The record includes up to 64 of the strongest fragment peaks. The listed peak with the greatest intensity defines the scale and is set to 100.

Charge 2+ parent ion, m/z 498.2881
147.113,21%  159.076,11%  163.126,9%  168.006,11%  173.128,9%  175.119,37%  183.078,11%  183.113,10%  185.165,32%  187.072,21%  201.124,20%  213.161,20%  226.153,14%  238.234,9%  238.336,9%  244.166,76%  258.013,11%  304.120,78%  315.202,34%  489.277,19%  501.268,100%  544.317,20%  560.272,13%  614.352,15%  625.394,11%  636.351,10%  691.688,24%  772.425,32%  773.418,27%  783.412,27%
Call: IVFFAGVSR (firm)
Modified residues: none; Matched intensity: 20%; Bond coverage: 4 of 8; Order taken from the database: I1-V2, A5-S8
Assignments:
ion	m/z
y1	175.119
a2	185.165
b2	213.161
y5	489.277
y6	636.351
y7	783.412

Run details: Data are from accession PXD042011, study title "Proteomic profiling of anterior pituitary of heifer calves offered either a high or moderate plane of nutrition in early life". This sample is of Bos taurus origin. Conditions of this sample: material: anterior pituitary; time: 21 weeks of age. The proteins had been digested by trypsin. Spectra from Q Exactive HF, fragmentation method HCD.